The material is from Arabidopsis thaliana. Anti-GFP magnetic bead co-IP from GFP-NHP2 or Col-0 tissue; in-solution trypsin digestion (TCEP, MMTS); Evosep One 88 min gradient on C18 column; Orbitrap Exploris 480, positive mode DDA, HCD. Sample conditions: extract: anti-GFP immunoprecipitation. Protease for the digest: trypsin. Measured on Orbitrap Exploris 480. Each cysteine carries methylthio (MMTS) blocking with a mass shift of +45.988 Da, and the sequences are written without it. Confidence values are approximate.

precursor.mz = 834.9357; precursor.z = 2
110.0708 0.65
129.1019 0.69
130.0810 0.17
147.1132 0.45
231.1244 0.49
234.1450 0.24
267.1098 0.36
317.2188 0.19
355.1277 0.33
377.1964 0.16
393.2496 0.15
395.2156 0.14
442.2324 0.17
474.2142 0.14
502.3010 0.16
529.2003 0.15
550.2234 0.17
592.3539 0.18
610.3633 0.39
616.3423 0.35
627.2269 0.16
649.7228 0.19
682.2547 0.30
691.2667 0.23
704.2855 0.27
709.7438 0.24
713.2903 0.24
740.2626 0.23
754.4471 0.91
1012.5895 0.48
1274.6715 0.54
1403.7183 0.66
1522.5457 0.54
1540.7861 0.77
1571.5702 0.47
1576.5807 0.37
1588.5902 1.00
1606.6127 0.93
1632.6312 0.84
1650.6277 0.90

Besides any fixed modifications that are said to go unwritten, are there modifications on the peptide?
Modifications to report: none.

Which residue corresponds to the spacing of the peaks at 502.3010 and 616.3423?
The residue mass of asparagine (N) is 114.0429, which matches the gap of 114.0413.

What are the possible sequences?
KHEFDSPLVNNAGIK [confident, 99%]

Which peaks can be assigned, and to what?
H immonium = 110.0708; y1-H2O = 129.1019; y1 = 147.1132; y3 = 317.2188; b3-H2O = 377.1964; y5 = 502.3010; y6 = 616.3423; y10 = 1012.5895; y12 = 1274.6715; y13 = 1403.7183; y14 = 1540.7861

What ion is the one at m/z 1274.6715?
m/z 1274.6715 is identified as y12, representing the last 12 residues (FDSPLVNNAGIK), charge 1+.